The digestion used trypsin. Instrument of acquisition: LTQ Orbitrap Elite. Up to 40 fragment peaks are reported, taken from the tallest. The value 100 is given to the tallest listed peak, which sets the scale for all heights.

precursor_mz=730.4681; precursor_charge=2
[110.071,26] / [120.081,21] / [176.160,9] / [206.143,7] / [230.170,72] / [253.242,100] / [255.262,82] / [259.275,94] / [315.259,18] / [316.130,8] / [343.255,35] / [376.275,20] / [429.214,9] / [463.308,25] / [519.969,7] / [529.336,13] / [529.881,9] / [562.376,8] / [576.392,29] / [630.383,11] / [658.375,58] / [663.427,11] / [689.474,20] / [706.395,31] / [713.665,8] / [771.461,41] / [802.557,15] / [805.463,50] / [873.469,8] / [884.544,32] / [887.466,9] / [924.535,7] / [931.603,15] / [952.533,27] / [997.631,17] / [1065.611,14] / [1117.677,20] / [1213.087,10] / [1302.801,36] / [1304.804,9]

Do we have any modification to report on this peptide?
Yes, it carries a TMT 6/10/11-plex tag on the N-terminus and a TMT 6/10/11-plex tag on K8.

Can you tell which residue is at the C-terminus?
K, lysine.

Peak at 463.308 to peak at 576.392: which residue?
For a gap of 113.084, the match is leucine or isoleucine (L/I), with residue mass 113.084.

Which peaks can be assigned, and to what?
ion	m/z
y1+ +K[TMT6plex]	376.28
y2+ +S	463.31
y3+ +L	576.39
y4+ +L	689.47
y5+ +L	802.56
y6+ +E	931.60
y7+ +W	1117.68
b1+ +[TMT6plex]-L	343.26
b2+ +W	529.34
b3+ +E	658.38
b4+ +L	771.46
b5+ +L	884.54
b6+ +L	997.63
a1+	315.26
a3+	630.38
internal WEL	429.21
intact tag	230.17

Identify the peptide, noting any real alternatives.
[TMT6plex]-LWELLLSK[TMT6plex] (99%)
Probable co-eluting peptide: [TMT6plex]-ISFEVFLPILHTVSK[TMT6plex] [z=3] - y3+ 562.38, y4+ 663.43, b4+ 706.40, b5+ 805.46, b6+ 952.53